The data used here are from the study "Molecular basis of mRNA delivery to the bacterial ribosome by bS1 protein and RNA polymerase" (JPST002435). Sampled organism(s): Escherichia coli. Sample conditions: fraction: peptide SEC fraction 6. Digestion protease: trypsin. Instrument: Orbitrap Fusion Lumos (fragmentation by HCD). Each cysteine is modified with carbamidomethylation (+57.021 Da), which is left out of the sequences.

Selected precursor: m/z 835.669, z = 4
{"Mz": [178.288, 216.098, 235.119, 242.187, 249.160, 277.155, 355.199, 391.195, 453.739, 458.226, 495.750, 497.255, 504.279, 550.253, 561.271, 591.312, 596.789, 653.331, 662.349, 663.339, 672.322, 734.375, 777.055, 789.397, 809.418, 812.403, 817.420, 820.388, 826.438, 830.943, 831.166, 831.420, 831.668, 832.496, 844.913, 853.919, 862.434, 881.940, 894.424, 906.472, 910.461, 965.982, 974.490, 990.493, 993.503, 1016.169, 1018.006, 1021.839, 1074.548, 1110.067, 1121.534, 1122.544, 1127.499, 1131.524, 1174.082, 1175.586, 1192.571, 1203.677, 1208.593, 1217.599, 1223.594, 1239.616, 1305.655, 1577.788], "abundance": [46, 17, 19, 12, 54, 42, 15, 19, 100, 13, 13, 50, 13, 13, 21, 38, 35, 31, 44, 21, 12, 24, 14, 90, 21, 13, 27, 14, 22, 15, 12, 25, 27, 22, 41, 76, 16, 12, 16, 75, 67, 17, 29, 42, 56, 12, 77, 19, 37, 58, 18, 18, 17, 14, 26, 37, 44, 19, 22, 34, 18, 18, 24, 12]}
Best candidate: YIASDIAQQMALSQIEPEKTESPFASLSER [very strong, 99%]
Theoretical neutral mass: 3338.6340 Da | Bond coverage: 22 of 29 | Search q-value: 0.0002 | Source protein: Response regulator UvrY (uvrY, P66798) | Position in protein: 124-153
Assignments: 391.20 y3; 504.28 y4; 591.31 y5; 662.35 y6; 809.42 y7; 906.47 y8; 453.74 y8++; 993.50 y9; 497.26 y9++; 1122.54 y10; 1223.59 y11; 1577.79 y14; 789.40 y14++; 853.92 y15++; 910.46 y16++; 974.49 y17++; 1018.01 y18++; 1074.55 y19++; 1110.07 y20++; 1175.59 y21++; 1239.62 y22++; 1021.84 y28+++; 277.16 b2; 550.25 b5; 663.34 b6; 734.38 b7; 862.43 b8; 990.49 b9; 1121.53 b10; 1192.57 b11; 1305.66 b12; 1174.08 b21++; 1217.60 b22++; 844.91 y15-H2O++; 965.98 y17-NH3++; 1208.59 b22-H2O++; 249.16 a2; 831.17 prec-H2O++++; 831.42 prec-NH3++++; 216.10 int. SQ; 355.20 int. PEK; 458.23 int. SQIE; 672.32 int. PEKTES; 831.67 prec-NH3++++ iso1